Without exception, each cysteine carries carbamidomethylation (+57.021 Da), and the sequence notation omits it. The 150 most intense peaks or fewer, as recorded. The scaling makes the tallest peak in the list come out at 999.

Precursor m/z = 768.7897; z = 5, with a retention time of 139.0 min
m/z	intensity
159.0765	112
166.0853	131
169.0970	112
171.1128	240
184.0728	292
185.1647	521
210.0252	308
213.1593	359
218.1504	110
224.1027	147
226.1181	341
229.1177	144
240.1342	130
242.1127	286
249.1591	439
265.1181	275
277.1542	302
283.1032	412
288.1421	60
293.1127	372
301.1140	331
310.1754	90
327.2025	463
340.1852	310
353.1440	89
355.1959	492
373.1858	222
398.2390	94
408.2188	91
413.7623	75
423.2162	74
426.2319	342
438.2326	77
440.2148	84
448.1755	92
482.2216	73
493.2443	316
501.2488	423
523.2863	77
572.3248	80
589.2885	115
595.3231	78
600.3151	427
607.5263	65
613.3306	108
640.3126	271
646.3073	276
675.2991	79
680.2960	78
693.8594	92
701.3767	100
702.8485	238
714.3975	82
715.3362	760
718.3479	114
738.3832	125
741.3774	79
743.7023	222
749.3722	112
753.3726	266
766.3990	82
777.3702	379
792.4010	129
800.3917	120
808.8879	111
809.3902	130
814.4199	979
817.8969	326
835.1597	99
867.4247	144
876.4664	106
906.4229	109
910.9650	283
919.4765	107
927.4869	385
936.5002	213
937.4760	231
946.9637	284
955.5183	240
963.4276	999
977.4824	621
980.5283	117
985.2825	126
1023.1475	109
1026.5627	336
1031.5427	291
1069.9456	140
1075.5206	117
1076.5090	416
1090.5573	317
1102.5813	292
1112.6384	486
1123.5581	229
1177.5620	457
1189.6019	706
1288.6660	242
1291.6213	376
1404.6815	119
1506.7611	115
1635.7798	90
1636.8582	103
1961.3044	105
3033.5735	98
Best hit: LVPQFQVDVYIYEPSGIASVETLNTLGEHFSGMAK
Posterior probability: 99%
PTMs: none
Formula: C175H267N41O54S
Calculated mass: 3838.9128 Da
Precursor error: -0.2 ppm
Bond coverage: 19 of 34
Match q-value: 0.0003
Protein match: Inter-alpha-trypsin inhibitor heavy chain H2 (LOC106576198, A0A1S3N022)
Position in protein: 196-230
Protein's organism: Salmo salar
Precursor neutral mass: 3838.912 Da
Fragment annotation:
963.4276 → y9
715.3362 → PQFQVD internal
1189.6019 → b10
185.1647 → a2
355.1959 → PSGI internal
1177.5620 → y11
600.3151 → PQFQV internal
1076.5090 → y10
927.4869 → b8
777.3702 → y7
1291.6213 → y12
213.1593 → b2
426.2319 → PSGIA internal
1026.5627 → b9
817.8969 → y15++
493.2443 → y5
242.1127 → PSG internal
646.3073 → y12++
640.3126 → y6
753.3726 → y14++
702.8485 → y13++
937.4760 → y18-H2O++
1123.5581 → y22++
373.1858 → PQF internal
224.1027 → PSG-H2O internal
867.4247 → y16++
809.3902 → y15-NH3++
792.4010 → y23+++
1404.6815 → y13
589.2885 → y11++
749.3722 → y22+++
808.8879 → y15-H2O++
218.1504 → y2
906.4229 → y8
440.2148 → YIY internal
482.2216 → y9++

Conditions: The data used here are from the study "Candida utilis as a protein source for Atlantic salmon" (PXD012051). The origin of the sample is Salmo salar. Atlantic salmon were fed a fishmeal control diet or diets with soybean meal and/or Candida utilis yeast to study distal intestine responses and plasma proteome changes. Plasma from four fish per diet (fishmeal, soybean meal, soybean meal plus 200 g/kg C. utilis, fishmeal plus 200 g/kg C. utilis) was sampled after 30 days of feeding and analysed by label-free proteomics. Sample details: material: blood plasma. Proteolytic enzyme: trypsin. The instrument was Q Exactive.